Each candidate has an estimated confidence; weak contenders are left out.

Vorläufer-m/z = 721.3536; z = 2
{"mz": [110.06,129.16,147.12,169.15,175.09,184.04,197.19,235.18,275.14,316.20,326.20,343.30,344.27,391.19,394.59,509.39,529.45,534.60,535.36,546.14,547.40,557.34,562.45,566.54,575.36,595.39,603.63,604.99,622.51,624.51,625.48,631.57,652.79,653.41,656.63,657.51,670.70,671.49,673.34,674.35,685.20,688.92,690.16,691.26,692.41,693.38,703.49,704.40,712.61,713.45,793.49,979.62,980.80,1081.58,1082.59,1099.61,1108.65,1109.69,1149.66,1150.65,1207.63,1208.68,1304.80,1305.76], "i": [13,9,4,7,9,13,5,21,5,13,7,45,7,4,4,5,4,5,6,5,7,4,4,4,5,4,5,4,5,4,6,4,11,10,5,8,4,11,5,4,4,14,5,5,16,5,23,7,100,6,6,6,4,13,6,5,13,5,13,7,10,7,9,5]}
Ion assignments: 175.09 y1+ | 343.30 y3+ | 595.39 y5+ | 692.41 y6+ | 793.49 y7+ | 979.62 y8+ | 1108.65 y9+ | 1207.63 y10+ | 1304.80 y11+ | 652.79 y11++ | 235.18 b2+ | 1099.61 b9+ | 326.20 y3-NH3+ | 316.20 b3-H2O+ | 1081.58 b9-H2O+ | 712.61 parent-H2O++ | 693.38 y6+ 13C | 980.80 y8+ 13C | 1082.59 b9-H2O+ 13C | 1109.69 y9+ 13C | 1208.68 y10+ 13C | 1305.76 y11+ 13C
Assignment: HPVEWTPHDPAR
Confidence in the match: firm, 99%
Other contenders: nothing close
Modifications: none
Formula: C65H92N20O18
Theoretical neutral mass: 1440.6898 Da
Error: +1.9 ppm
Protein: Signal peptidase complex subunit 1 (TGME49_321400, S8FBK0)
Precursor neutral mass: 1440.693 Da
Residues whose order the peaks leave open: H8-D9, P10-A11

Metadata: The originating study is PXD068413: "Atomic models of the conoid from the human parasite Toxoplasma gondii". The sample originates from Toxoplasma gondii. Proteolysis was carried out with trypsin. Measured on Orbitrap Eclipse. MS2 resolution: low (0.5 m/z tolerance).